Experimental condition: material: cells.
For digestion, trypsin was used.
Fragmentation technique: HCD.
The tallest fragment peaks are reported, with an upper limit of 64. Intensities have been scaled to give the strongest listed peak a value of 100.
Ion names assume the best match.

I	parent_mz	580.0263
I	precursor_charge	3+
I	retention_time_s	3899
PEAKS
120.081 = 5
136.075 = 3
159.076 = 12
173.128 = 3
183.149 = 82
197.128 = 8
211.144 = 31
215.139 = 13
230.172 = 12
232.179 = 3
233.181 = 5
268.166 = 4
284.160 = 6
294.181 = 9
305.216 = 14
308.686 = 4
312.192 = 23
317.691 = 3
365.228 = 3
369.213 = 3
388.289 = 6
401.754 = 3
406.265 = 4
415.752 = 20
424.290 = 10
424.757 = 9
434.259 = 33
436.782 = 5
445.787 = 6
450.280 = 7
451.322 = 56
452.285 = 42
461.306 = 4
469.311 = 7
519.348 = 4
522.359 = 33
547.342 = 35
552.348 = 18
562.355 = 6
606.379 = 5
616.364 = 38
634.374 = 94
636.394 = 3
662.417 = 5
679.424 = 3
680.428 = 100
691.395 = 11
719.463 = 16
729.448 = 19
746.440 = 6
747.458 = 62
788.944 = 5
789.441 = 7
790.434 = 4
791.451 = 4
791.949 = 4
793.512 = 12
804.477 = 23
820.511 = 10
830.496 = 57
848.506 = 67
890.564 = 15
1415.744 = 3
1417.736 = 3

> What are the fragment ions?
[(451.32, "y1 +K[TMTpro]"), (522.36, "y2 +A"), (680.43, "y4 +TG"), (793.51, "y5 +I"), (890.56, "y6 +P"), (445.79, "y6^2"), (434.26, "b1 +[TMTpro]-E"), (547.34, "b2 +L"), (634.37, "b3 +S"), (747.46, "b4 +L"), (848.51, "b5 +T"), (562.36, "y3-NH3"), (662.42, "y4-H2O"), (436.78, "y6-H2O^2"), (616.36, "b3-H2O"), (729.45, "b4-H2O"), (830.50, "b5-H2O"), (406.27, "a1"), (519.35, "a2"), (606.38, "a3"), (719.46, "a4"), (820.51, "a5"), (159.08, "int TG"), (183.15, "int PI-CO"), (197.13, "int LT-H2O"), (211.14, "int PI"), (215.14, "int LT"), (294.18, "int LTP-H2O"), (312.19, "int LTP"), (369.21, "int PITG"), (305.22, "whole tag")]

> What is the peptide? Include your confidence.
[TMTpro]-ELSLTPITGAK[TMTpro]
ID confidence: 0.99
Alternatives: none close

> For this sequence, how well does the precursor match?
That is an error of +2.1 ppm, since the calculated m/z is 580.0251.

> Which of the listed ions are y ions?
y1, y2, y4, y5 and y6.

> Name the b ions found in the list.
b1, b2, b3, b4 and b5.